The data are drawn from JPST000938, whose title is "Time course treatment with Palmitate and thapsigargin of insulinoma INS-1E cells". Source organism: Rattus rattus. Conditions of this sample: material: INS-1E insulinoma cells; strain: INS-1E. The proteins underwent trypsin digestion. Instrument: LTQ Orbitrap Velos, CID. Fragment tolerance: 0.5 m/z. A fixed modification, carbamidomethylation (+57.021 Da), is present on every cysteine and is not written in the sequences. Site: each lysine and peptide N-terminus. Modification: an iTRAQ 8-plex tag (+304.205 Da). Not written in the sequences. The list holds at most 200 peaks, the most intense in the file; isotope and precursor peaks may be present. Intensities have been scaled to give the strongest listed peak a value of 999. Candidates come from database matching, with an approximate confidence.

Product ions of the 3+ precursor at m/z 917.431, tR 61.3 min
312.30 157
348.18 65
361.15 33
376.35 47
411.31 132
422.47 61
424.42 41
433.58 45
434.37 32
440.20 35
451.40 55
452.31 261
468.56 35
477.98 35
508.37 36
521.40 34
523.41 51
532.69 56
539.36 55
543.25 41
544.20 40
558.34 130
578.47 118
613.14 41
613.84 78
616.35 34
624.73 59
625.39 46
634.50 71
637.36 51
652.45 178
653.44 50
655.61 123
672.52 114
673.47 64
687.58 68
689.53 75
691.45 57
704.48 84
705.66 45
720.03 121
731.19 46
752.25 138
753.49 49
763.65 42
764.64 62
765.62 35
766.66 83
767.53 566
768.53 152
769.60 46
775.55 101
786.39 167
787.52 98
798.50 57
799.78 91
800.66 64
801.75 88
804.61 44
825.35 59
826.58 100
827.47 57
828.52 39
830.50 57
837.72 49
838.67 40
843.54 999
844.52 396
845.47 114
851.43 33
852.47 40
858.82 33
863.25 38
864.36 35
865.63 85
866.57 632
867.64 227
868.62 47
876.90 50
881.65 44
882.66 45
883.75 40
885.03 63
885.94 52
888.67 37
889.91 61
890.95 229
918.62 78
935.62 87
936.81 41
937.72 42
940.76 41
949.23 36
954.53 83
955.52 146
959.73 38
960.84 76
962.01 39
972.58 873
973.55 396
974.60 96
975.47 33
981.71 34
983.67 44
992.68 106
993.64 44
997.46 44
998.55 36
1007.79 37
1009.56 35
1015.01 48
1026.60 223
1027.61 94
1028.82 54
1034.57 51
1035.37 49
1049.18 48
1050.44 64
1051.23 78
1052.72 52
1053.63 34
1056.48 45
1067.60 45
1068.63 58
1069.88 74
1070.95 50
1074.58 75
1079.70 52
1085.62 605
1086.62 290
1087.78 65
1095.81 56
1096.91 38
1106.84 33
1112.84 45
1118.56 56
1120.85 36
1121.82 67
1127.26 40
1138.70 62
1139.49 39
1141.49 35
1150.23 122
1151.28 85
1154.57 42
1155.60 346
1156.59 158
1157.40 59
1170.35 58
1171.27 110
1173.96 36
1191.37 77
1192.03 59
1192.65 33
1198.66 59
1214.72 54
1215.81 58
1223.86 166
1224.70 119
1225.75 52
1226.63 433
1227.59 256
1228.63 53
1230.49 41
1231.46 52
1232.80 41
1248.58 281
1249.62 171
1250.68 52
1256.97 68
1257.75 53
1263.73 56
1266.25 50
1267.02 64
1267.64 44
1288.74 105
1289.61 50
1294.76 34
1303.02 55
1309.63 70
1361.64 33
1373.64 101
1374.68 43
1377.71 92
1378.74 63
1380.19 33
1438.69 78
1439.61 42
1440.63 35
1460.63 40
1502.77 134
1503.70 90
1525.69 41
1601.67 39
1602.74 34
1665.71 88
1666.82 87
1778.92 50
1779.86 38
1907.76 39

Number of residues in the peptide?
20 residues in total.

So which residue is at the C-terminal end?
Arginine, written R.

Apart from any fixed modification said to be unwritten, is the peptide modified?
Yes; oxidation on M9.

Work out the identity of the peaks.
312.30 y2 +HR; 411.31 y3 +V; 558.34 y4 +F; 672.52 y5 +N; 786.39 y6 +N; 843.54 y7 +G; 972.58 y8 +E; 1085.62 y9 +L; 1248.58 y10 +Y; 1377.71 y11 +E; 992.68 y16(2+); 1150.23 y19(2+) +SLD; 452.31 b1 +F; 539.36 b2 +S; 652.45 b3 +L; 767.53 b4 +D; 866.57 b5 +V; 1026.60 b6 +C; 1155.60 b7 +E; 578.47 b7(2+); 1226.63 b8 +A; 1373.64 b9 +M[Oxidation]; 1502.77 b10 +E; 752.25 b10(2+); 1665.71 b11 +Y; 1778.92 b12 +L; 1288.74 b19(2+); 955.52 y8-NH3; 1067.60 y9-H2O; 521.40 b2-H2O; 634.50 b3-H2O; 954.53 b13(2+) or y8-H2O; 653.44 b3 iso1; 673.47 y5 iso1; 768.53 b4 iso1; 787.52 y6 iso1; 844.52 y7 iso1; 867.64 b5 iso1; 973.55 y8 iso1; 1027.61 b6 iso1; 1086.62 y9 iso1; 1156.59 b7 iso1; 1227.59 b8 iso1; 1249.62 y10 iso1; 1374.68 b9 iso1; 1378.74 y11 iso1; 1503.70 b10 iso1; 1666.82 b11 iso1; 1779.86 b12 iso1

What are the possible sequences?
FSLDVCEAM[Oxidation]EYLEGNNFVHR
Confidence: 99%
Alternative assignments: none

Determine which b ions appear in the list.
b1, b2, b3, b4, b5, b6, b7, b8, b9, b10, b11, b12 and b19.

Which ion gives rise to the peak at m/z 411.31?
The annotation at m/z 411.31 is y3, which stands for the last 3 residues (VHR), charge 1+.

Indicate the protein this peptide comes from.
Tyrosine-protein kinase CSK (Csk, P32577, Rattus norvegicus), residues 294 to 313.